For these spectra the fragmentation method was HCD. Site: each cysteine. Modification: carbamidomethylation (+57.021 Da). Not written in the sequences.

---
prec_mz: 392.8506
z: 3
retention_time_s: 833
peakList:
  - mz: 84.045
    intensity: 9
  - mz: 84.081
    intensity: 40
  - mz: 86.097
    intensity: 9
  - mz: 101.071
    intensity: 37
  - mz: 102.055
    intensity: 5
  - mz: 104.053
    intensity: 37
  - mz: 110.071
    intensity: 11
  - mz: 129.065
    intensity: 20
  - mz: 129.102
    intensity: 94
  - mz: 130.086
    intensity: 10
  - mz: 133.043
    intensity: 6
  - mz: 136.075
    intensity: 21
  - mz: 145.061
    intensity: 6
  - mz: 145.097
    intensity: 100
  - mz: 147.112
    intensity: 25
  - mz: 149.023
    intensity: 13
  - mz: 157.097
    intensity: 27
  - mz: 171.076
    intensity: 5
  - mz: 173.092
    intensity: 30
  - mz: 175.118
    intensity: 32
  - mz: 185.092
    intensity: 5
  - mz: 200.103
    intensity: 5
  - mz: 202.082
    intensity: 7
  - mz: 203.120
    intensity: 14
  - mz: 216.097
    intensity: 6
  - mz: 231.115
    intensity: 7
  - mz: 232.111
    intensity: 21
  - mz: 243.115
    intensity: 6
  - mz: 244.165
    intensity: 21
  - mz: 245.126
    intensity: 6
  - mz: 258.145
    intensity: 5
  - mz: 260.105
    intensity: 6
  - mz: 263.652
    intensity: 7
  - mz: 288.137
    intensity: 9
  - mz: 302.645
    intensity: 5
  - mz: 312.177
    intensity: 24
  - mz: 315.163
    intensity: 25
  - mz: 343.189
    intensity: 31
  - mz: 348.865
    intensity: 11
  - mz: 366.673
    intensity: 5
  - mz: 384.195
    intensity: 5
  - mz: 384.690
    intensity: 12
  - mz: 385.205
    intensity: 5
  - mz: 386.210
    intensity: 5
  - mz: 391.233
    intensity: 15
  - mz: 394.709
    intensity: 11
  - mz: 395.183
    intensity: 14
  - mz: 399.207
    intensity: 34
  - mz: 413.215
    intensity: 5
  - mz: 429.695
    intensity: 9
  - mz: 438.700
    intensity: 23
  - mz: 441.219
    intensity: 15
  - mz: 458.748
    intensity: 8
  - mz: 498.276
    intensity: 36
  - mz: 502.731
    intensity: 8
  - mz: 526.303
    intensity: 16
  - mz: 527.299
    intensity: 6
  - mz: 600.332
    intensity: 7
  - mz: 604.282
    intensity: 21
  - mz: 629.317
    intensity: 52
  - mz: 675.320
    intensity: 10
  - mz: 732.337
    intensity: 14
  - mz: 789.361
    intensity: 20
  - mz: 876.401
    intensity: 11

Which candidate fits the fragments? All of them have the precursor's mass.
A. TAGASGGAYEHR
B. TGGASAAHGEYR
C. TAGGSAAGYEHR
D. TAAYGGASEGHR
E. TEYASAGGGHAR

Candidate A, TAGASGGAYEHR.

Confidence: near certain, 99%
Peaks accounted for: 175.118 [y1+] | 312.177 [y2+] | 441.219 [y3+] | 604.282 [y4+] | 302.645 [y4++] | 675.320 [y5+] | 732.337 [y6+] | 366.673 [y6++] | 789.361 [y7+] | 395.183 [y7++] | 876.401 [y8+] | 438.700 [y8++] | 502.731 [y10++] | 173.092 [b2+] | 429.695 [y8-H2O++] | 145.097 [a2+] | 200.103 [internal AGA] | 202.082 [internal SGG] | 216.097 [internal GAS] | 84.045 [immonium E-H2O] | 102.055 [immonium E] | 110.071 [immonium H] | 136.075 [immonium Y]